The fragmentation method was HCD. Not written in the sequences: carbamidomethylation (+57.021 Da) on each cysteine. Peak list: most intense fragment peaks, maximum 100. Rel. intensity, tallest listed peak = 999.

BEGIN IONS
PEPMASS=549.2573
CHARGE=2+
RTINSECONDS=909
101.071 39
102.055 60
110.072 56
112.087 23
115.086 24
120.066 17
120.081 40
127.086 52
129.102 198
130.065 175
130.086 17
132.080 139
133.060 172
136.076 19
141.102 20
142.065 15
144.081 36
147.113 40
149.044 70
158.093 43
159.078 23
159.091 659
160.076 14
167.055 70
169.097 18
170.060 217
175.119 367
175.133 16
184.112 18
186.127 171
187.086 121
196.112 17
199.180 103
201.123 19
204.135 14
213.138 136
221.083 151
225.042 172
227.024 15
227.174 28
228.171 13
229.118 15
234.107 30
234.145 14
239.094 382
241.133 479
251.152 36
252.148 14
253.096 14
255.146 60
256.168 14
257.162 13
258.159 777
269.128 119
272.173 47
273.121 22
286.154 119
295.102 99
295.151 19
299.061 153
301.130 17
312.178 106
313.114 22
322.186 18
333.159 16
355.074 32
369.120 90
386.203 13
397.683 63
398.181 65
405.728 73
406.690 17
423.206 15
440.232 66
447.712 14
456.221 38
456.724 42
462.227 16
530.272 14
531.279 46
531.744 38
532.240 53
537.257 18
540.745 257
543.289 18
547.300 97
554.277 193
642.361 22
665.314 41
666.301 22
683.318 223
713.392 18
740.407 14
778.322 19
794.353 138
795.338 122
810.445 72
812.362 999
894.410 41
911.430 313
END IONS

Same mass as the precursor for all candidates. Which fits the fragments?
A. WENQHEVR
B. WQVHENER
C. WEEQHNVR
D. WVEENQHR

D, WVEENQHR. Series b and y, matched ions: 3 for A, 5 for B, 3 for C and 9 for D.

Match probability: 99%
Ions assigned:
175.119 → y1
312.178 → y2
440.232 → y3
554.277 → y4
683.318 → y5
812.362 → y6
911.430 → y7
456.221 → y7²⁺
286.154 → b2
158.093 → y1-NH3
295.151 → y2-NH3
423.206 → y3-NH3
537.257 → y4-NH3
269.128 → y4-NH3²⁺
665.314 → y5-H2O
666.301 → y5-NH3
333.159 → y5-H2O²⁺
794.353 → y6-H2O
795.338 → y6-NH3
397.683 → y6-H2O²⁺
894.410 → y7-NH3
258.159 → a2
540.745 → p-NH3²⁺
201.123 → int(VE-CO)
229.118 → int(VE)
101.071 → imm(Q)
102.055 → imm(E)
110.072 → imm(H)
112.087 → imm(R-NH3)
159.091 → imm(W)
398.181 → y6-H2O²⁺ isotope
456.724 → y7²⁺ isotope